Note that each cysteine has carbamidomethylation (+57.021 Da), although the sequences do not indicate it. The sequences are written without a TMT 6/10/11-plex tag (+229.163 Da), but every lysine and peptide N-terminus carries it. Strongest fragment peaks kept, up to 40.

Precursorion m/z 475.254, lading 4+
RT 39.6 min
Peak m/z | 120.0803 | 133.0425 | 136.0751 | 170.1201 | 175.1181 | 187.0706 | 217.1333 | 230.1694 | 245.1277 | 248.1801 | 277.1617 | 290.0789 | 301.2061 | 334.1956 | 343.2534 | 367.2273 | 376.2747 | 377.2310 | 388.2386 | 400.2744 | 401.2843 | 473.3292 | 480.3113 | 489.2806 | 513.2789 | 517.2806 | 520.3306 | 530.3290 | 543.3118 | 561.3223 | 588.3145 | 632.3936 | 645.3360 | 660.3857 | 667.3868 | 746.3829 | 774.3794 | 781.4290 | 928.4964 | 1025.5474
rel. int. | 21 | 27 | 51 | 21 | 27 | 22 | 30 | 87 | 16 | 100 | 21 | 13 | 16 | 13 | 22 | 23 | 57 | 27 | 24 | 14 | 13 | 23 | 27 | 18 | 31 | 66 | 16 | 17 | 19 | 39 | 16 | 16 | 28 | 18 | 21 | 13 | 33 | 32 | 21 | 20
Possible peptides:
#1 ASEAGEVPFNHEILR 99%
Molecular formula: C81[13C]4H133N22[15N]O26; Bonds covered: 13 of 14; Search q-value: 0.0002; Protein's organism: Homo sapiens; Measured neutral mass: 1896.987 Da; Residues the ladder does not order: none
Fragment ions:
120.0803 imm. F
175.1181 y1
230.1694 whole tag
301.2061 b1
334.1956 y5^2
388.2386 b2
401.2843 y3
489.2806 a3
513.2789 y8^2
517.2806 b3
530.3290 y4
588.3145 b4
645.3360 b5
667.3868 y5
746.3829 a6
774.3794 b6
781.4290 y6
928.4964 y7
1025.5474 y8

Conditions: organism=Homo sapiens. Conditions of this sample: strain: SaOS-2; material: osteosarcoma cells; tmt mix: MST4 overexpression and empty vector control, three replicates each. Enzyme used for proteolysis: trypsin. Mass spectrometer Orbitrap Fusion, fragmentation HCD.